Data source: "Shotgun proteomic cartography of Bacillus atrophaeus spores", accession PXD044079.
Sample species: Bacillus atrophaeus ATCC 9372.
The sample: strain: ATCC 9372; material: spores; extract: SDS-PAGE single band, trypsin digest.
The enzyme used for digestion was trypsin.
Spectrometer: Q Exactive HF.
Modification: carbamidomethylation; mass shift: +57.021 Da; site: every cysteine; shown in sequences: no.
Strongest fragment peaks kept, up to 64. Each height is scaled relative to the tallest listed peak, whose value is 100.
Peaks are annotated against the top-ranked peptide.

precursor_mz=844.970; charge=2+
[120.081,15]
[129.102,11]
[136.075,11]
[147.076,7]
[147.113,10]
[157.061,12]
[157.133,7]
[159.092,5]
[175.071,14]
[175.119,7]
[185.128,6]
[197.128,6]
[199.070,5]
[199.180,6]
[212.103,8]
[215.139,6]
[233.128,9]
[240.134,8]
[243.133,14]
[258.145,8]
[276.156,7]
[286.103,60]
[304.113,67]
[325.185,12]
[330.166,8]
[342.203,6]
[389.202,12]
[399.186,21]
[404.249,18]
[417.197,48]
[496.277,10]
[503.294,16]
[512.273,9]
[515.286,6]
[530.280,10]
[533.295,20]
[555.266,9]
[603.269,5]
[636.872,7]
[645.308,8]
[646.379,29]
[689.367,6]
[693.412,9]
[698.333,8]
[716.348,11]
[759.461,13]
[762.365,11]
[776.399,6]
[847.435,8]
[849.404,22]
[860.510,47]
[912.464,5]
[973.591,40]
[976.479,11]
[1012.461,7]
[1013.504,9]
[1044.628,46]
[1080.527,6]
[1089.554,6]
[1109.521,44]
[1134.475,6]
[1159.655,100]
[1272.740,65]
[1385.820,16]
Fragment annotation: 147.113 y1; 276.156 y2; 404.249 y3; 533.295 y4; 646.379 y5; 759.461 y6; 860.510 y7; 973.591 y8; 1044.628 y9; 1159.655 y10; 1272.740 y11; 636.872 y11++; 1385.820 y12; 693.412 y12++; 175.071 b2; 304.113 b3; 417.197 b4; 530.280 b5; 645.308 b6; 716.348 b7; 129.102 y1-H2O; 258.145 y2-H2O; 515.286 y4-H2O; 157.061 b2-H2O; 286.103 b3-H2O; 399.186 b4-H2O; 512.273 b5-H2O; 698.333 b7-H2O; 912.464 b9-H2O; 147.076 a2; 389.202 a4; 157.133 int AL-CO; 185.128 int AL; 197.128 int LT-H2O; 215.139 int LT; 243.133 int EL; 330.166 int SEL; 342.203 int LLD
Ranked matches:
1. SSELLDALTILEKEK (confident)
Molecular formula: C74H129N17O27
Monoisotopic mass: 1687.9244 Da
Bonds covered: 13 of 14
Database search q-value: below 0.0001
Protein: Transcription termination/antitermination protein NusA (nusA, A0ABM5LWM3)
Taxon: Bacillus atrophaeus
Residues whose order the peaks leave open: none